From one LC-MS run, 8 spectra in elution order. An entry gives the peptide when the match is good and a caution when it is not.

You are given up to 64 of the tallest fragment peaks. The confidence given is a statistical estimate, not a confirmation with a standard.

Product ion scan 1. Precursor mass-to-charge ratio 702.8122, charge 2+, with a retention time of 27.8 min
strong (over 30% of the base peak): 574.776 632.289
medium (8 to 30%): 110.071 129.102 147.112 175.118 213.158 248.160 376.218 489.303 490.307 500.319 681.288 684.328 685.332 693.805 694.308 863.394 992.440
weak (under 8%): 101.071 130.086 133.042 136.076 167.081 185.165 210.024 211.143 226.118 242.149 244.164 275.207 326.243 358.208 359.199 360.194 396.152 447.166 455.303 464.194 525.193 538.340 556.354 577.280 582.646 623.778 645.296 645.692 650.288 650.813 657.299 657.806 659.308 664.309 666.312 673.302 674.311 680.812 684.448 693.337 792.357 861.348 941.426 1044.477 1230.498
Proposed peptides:
#1 (+26.02)-DDREAQSIC(+57.02)ER [85%]
What each peak is:
101.071: imm. Q
133.042: imm. C(cam)
175.118: y1
396.152: b3-NH3
447.166: y3-NH3
464.194: y3
525.193: b4-NH3
574.776: y9^2+
577.280: y4
623.778: y10-NH3^2+
632.289: y10^2+
664.309: y5
693.805: p-H2O^2+
694.308: p-NH3^2+
792.357: y6
863.394: y7
941.426: b8
992.440: y8
1230.498: b10

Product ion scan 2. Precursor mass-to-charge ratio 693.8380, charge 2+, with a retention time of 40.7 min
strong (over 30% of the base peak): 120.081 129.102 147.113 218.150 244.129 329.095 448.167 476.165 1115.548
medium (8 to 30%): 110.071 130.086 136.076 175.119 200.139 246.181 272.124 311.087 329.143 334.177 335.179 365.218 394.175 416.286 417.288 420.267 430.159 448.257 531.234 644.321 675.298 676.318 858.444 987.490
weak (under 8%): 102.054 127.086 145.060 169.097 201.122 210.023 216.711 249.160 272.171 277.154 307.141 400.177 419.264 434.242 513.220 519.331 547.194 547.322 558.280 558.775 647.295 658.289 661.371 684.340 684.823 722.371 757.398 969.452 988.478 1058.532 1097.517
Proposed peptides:
#1 D(+57.02)VGAETLLHSC(+57.02)K [45%]
#2 (+57.02)-DVGAETLLHSC(+57.02)K [20%]
The fragments leave the site open.
What each peak is, assuming the first:
102.054: imm. E
110.071: imm. H
129.102: y1-H2O
130.086: y1-NH3
145.060: a1
147.113: y1
244.129: a2
272.124: b2
307.141: y2
329.143: b3
394.175: y3
400.177: b4
513.220: y4-H2O
531.234: y4
558.280: y10^2+
644.321: y5
684.823: p-H2O^2+
757.398: y6
858.444: y7
987.490: y8
1058.532: y9
1115.548: y10

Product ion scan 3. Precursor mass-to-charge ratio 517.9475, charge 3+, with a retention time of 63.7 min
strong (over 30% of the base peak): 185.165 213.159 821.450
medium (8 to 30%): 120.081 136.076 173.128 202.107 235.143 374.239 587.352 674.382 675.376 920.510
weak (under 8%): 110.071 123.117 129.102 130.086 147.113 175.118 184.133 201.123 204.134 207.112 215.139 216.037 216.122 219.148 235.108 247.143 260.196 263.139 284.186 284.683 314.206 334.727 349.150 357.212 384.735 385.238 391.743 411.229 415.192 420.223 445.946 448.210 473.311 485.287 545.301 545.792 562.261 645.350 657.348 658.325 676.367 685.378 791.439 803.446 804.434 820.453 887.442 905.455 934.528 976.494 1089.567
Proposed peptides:
#1 VYSILAS(+27.99)TLKDEGK [35%]
#2 VYSILAST(+27.99)LKDEGK [5%]
The fragments leave the site open.
What each peak is, assuming the first:
129.102: y1-H2O
130.086: y1-NH3
136.076: imm. Y
147.113: y1
204.134: y2
235.143: a2
263.139: b2
645.350: y12^2+
887.442: y8-H2O
905.455: y8
976.494: y9

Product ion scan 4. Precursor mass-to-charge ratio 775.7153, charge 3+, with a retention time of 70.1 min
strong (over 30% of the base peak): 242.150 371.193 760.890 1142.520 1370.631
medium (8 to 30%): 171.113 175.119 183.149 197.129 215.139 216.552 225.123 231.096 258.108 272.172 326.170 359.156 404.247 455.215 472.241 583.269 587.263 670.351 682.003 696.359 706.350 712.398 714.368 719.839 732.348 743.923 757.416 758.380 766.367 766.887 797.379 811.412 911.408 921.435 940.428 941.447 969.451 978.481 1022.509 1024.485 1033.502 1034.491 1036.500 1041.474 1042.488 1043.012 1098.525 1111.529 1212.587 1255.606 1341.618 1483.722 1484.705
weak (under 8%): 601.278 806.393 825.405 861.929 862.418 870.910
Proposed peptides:
#1 IQEITEQLDITTS(+27.99)EYEKEK [90%]
What each peak is:
197.129: internal IT-H2O
215.139: internal IT
225.123: b2-NH3
231.096: internal TE
242.150: b2
258.108: internal QE
359.156: internal TEQ
371.193: b3
404.247: y3
472.241: internal QEIT
696.359: y5
714.368: b6
797.379: y13-H2O^2+
806.393: y13^2+
825.405: y6
870.910: y14^2+
921.435: y15^2+
940.428: y7
1033.502: y17-H2O^2+
1041.474: y8
1042.488: y17^2+
1142.520: y9
1255.606: y10
1370.631: y11
1483.722: y12

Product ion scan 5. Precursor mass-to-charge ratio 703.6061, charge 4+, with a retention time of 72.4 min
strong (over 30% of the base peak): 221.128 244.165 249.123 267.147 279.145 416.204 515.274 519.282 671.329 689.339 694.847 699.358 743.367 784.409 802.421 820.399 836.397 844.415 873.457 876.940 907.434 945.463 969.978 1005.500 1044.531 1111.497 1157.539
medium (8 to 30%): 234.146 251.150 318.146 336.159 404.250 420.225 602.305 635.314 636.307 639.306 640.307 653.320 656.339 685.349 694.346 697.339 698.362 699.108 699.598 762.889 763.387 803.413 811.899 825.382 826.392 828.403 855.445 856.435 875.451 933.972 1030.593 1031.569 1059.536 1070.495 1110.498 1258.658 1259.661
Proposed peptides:
#1 (+27.99)-LHHVSSLAWLDEHTLVTTSHDASVK [90%]
What each peak is:
251.150: a2
279.145: b2
404.250: y4
416.204: b3
420.225: y12^3+
515.274: b4
519.282: y5
602.305: b5
639.306: y6-NH3
656.339: y6
671.329: b6-H2O
689.339: b6
698.362: y13^2+
699.108: p-H2O^4+
699.358: p-H2O^4+ isotope
743.367: y7
762.889: y14^2+
763.387: y14^2+ isotope
784.409: b7-H2O
802.421: b7
820.399: y15^2+
844.415: y8
855.445: b8-H2O
873.457: b8
876.940: y16^2+
933.972: b16^2+
945.463: y9
969.978: y17^2+
1005.500: y18^2+
1044.531: y10
1059.536: b9
1258.658: y12
1259.661: y12 isotope

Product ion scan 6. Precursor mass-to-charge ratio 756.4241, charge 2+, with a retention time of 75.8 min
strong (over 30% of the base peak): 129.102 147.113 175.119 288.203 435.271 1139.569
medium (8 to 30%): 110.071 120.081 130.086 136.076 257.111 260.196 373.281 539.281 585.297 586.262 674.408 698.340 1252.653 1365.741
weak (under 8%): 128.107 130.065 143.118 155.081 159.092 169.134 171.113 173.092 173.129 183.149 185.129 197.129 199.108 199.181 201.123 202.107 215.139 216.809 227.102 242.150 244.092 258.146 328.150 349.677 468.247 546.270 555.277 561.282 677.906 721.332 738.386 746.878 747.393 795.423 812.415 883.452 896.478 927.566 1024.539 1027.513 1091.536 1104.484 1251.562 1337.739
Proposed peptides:
#1 (+27.99)-EVATRPLTQDLLK [80%]
What each peak is:
129.102: y1-H2O
130.086: y1-NH3
147.113: y1
257.111: b2
260.196: y2
328.150: b3
373.281: y3
555.277: internal PLTQD
561.282: b10-H2O^2+
585.297: b5
677.906: y12^2+
896.478: b8
1024.539: b9
1139.569: b10
1252.653: b11
1337.739: a12
1365.741: b12

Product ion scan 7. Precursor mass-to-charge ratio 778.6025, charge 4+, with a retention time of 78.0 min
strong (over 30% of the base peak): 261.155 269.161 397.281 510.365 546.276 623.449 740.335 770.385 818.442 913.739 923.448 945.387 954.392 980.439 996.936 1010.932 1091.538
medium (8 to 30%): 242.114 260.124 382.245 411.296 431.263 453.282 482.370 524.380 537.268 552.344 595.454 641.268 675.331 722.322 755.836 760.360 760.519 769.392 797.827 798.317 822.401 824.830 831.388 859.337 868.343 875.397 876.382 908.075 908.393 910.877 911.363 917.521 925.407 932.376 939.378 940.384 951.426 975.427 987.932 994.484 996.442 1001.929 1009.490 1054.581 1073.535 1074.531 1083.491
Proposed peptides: unassigned

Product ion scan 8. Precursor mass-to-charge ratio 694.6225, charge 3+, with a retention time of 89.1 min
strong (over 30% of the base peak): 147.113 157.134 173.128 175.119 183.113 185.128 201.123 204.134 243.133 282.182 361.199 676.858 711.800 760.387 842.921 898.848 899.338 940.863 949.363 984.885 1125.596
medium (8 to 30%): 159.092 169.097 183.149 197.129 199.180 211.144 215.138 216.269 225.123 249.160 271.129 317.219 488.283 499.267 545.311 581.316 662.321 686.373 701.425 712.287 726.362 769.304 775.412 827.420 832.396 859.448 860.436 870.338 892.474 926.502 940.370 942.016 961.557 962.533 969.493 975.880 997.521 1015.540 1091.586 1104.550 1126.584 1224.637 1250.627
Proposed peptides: no reliable match

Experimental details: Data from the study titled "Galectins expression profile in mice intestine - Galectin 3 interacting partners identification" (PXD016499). The sample comes from Mus musculus. Jejunum enterocyte lysates (Triton X-100/NP40); lactose-agarose pull-down with on-bead trypsin/LysC digestion, or Gal3-His Ni-NTA pull-down, SDS-PAGE band, in-gel digestion, StageTip desalting; nanoLC-MS/MS on Q Exactive HF-X or Orbitrap Fusion. The sample: strain: C57BL/6; material: jejunum enterocytes. Digested with trypsin. Fragment ions were generated by HCD.